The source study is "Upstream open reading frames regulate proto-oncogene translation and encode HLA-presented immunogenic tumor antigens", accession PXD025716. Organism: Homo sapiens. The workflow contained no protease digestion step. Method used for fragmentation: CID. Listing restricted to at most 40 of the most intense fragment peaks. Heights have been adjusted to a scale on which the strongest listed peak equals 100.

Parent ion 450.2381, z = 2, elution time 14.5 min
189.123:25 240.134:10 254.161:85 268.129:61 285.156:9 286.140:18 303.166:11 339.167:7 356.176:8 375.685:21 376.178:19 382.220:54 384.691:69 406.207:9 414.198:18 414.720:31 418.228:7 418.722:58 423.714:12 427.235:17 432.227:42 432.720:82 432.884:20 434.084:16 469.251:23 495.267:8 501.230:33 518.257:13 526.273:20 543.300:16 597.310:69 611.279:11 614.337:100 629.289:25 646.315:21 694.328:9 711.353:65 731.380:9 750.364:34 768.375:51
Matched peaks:
189.123  y2
303.166  y3
518.257  y6
646.315  y7
254.161  b2
382.220  b3
469.251  b4
526.273  b5
597.310  b6
711.353  b7
356.176  b7^2+
768.375  b8
384.691  b8^2+
285.156  y3-H2O
286.140  y3-NH3
414.198  y5-NH3
501.230  y6-NH3
629.289  y7-NH3
694.328  b7-NH3
750.364  b8-H2O
375.685  b8-H2O^2+
376.178  b8-NH3^2+
Sequence: RPQSGANGL, 99%
Modified residues: none; Formula: C36H62N14O13; Theoretical neutral mass: 898.4621 Da; Precursor error: -0.5 ppm; Explained intensity: 58%; Cleavages seen: 7 of 8; Protein match: Sarcoplasmic/endoplasmic reticulum calcium ATPase regulator ARLN (ARLN, Q8WVX3); Measured neutral mass: 898.462 Da; Order not fixed by the main ion series: R1-P2